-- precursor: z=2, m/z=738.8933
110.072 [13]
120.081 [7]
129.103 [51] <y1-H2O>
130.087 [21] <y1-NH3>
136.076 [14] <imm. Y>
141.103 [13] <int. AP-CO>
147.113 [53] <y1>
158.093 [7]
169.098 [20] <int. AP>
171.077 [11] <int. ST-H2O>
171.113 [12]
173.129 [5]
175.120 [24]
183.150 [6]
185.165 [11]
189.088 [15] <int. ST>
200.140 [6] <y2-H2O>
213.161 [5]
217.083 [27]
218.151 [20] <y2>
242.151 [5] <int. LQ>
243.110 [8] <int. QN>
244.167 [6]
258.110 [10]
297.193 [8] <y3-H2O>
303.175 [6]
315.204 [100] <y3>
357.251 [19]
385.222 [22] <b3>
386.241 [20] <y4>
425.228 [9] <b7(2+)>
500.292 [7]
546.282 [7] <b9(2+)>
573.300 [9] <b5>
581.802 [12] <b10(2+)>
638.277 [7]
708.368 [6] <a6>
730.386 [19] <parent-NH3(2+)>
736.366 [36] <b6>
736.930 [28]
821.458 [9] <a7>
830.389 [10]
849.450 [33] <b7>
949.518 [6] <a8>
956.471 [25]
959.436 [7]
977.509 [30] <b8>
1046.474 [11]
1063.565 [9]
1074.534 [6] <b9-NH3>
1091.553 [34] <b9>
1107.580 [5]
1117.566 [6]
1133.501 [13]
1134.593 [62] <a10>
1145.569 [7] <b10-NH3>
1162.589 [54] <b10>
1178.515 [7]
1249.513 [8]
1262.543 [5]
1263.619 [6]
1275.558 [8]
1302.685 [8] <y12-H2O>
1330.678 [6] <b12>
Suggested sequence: RIDSTYLQNAPAK (0.99)
PTMs: none | Chemical formula: C64H105N19O21 | Calculated mass: 1475.7732 Da | Error: -0.8 ppm

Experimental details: Enzymatic digestion was performed using trypsin. For these spectra the fragmentation method was HCD.